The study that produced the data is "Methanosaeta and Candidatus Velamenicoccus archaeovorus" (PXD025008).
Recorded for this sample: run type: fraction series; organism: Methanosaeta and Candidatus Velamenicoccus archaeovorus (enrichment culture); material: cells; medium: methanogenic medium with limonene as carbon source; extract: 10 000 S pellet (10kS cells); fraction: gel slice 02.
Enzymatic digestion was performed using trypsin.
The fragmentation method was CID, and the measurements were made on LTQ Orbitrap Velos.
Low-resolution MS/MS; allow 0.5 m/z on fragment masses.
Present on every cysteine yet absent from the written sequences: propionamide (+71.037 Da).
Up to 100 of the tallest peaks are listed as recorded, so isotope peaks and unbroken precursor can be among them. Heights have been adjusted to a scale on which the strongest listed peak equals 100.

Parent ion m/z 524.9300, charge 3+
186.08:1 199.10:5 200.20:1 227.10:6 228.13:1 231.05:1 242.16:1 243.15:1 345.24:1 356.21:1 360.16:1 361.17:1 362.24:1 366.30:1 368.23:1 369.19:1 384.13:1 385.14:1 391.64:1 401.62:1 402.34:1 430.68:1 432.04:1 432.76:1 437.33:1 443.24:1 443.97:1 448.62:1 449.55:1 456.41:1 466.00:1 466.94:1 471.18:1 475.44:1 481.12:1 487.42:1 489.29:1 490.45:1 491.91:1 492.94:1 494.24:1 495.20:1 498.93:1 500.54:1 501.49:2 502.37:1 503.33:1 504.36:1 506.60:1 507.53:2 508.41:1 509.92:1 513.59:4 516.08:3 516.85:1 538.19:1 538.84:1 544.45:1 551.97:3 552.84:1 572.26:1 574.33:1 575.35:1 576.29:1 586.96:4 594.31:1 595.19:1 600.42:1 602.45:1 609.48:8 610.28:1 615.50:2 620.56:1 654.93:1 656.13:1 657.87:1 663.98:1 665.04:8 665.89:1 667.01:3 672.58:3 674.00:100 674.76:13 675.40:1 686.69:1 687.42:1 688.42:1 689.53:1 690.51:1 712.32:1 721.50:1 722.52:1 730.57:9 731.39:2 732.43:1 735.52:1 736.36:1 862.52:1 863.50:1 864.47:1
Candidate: IIEDTAQAHGAQYR - 0.90
Modifications: none | Matched intensity: 67% | Backbone bonds with an ion: 4 of 13 | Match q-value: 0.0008
Peaks accounted for: y9²⁺ at 501.49, y10²⁺ at 551.97, y12²⁺ at 674.00, y13²⁺ at 730.57, b2 at 227.10, y12-H2O²⁺ at 665.04, a2 at 199.10, y11²⁺ or b12-H2O²⁺ at 609.48